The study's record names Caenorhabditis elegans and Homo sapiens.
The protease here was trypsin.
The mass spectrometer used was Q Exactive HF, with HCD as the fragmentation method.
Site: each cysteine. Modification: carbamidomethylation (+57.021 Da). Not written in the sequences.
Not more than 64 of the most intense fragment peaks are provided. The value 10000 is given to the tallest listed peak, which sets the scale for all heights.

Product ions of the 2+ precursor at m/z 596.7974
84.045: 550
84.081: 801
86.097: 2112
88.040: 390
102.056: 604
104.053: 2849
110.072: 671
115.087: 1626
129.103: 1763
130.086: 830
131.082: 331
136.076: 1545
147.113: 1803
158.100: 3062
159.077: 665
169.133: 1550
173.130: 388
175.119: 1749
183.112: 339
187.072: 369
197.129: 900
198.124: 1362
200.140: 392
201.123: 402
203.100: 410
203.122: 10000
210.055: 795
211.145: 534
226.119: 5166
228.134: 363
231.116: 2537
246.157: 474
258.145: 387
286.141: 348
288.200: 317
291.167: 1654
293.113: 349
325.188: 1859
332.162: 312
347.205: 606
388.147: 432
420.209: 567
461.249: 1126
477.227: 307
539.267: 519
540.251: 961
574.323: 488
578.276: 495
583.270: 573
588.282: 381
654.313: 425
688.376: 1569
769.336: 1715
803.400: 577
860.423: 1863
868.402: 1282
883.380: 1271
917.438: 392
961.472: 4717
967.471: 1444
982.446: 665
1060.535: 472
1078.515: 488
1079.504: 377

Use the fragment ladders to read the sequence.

Neutral mass 1191.580 Da (precursor m/z 596.7974, 2+).

y series, C-terminal end first, starting from the mass of water plus a proton (19.018):
y1 147.113: +128.095 = K
y(n) 654.313: +507.200 = a stretch that the mass alone does not identify
y(n) 769.336: +115.023 = D
y(n) 883.380: +114.044 = N
y(n) 982.446: +99.066 = V
y(n) 1079.504: +97.058 = P
Beyond the last y ion, up to the whole peptide (MH+): 113.08 = L/I

Starting from a proton (1.007), the b series reads from the N-terminus:
b2 211.145: +210.138 = a gap that may be L/I + P (this step gives no order)
b(n) 917.438: +706.293 = a stretch that the mass alone does not identify
The whole peptide (MH+ - H2O) lies 257.14 above the last b ion, matching a gap that may be E + K, or R + T (this step gives no order)

The complement of y 654.313 lies 378.16 from b 917.438: a stretch that the mass alone does not identify
The complement of y 147.113 lies 129.04 from b 917.438: E

Putting the steps together: LPVND[378.16 Da]EK. This is not a full sequence. Any L could be I.

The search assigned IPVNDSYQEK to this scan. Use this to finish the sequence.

- SYQ: calculated 378.154, observed 378.16
Calculated mass 1191.577 Da; observed 1191.580 Da.

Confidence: 99%
Peak labels: 84.045 imm. E-H2O | 84.081 imm. K-NH3 | 86.097 imm. L/I | 88.040 imm. D | 102.056 imm. E | 129.103 y1-H2O | 130.086 y1-NH3 | 136.076 imm. Y | 147.113 y1 | 211.145 b2 | 258.145 y2-H2O | 540.251 y9(2+) | 588.282 prec-NH3(2+) | 654.313 y5 | 769.336 y6 | 883.380 y7 | 917.438 b8 | 982.446 y8 | 1079.504 y9